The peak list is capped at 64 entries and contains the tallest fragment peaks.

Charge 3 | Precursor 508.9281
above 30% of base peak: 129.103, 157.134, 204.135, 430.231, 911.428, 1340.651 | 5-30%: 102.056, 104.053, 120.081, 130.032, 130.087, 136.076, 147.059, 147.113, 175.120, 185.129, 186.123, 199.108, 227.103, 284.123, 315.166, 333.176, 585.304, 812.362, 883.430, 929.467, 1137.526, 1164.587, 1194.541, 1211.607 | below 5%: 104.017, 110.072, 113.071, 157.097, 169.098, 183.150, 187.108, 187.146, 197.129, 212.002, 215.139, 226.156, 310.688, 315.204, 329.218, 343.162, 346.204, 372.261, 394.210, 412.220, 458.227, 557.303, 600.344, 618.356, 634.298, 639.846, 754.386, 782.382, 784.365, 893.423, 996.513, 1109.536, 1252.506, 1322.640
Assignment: AIESFREYVPEGK (prob. 99%)
Modifications: none
Chemical formula: C69H105N17O22
Calculated mass: 1523.7620 Da
Share of listed intensity explained: 65%
Backbone bonds with an ion: 6 of 12
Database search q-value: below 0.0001
Protein match: Aryl-phospho-beta-D-glucosidase BglC (bglC, P42403)
Residues: 208-220
Protein's organism: Bacillus subtilis
Neutral mass: 1523.762 Da
Ion assignments: Imm-E (102.056); Imm-F (120.081); y(1)-H2O (129.103); y(1)-NH3 (130.087); Imm-Y (136.076); y(1) (147.113); a(2) (157.134); b(2) (185.129); y(2)-H2O (186.123); y(2)-NH3 (187.108); internal VP (197.129); internal PE-CO (199.108); y(2) (204.135); internal PE (227.103); internal PEG (284.123); y(3)-H2O (315.166); y(3) (333.176); y(4)-H2O (412.220); y(4) (430.231); y(10) (1211.607); y(11)-H2O (1322.640); y(11) (1340.651)

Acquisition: Sample origin: Bacillus subtilis subsp. subtilis str. 168. Sample conditions: strain: 168. Enzymatic digestion was performed using trypsin. For these measurements the instrument was Q Exactive.